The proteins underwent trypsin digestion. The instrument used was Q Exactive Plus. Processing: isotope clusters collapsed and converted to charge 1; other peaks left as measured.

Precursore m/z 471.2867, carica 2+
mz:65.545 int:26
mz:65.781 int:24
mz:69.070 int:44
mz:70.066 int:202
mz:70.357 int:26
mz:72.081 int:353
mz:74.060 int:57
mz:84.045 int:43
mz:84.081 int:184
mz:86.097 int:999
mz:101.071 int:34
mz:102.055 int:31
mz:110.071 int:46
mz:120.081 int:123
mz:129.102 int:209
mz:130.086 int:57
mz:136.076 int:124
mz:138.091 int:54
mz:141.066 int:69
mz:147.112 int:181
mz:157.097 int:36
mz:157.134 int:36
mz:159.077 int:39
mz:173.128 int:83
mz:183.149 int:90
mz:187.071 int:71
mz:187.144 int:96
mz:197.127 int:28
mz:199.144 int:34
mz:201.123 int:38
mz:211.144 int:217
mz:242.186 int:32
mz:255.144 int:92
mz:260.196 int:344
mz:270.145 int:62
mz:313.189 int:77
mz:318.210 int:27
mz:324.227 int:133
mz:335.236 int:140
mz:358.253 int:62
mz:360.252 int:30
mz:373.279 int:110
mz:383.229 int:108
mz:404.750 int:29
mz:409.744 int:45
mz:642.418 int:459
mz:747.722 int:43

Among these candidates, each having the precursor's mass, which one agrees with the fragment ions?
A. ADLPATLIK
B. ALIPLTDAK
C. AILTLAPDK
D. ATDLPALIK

(A)
Number of matched b and y ions: 5 for A, 1 for B, 1 for C and 3 for D.

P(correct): 98%
What each peak is: 86.097 = immonium L/I, 642.418 = y6, 260.196 = y2, 211.144 = int LP, 129.102 = y1-H2O, 70.066 = immonium P, 84.081 = immonium K-NH3, 147.112 = y1, 373.279 = y3, 383.229 = int LPAT, 183.149 = int LP-CO, 187.071 = b2, 270.145 = int PAT, 74.060 = immonium T, 130.086 = y1-NH3, 159.077 = a2, 242.186 = y2-H2O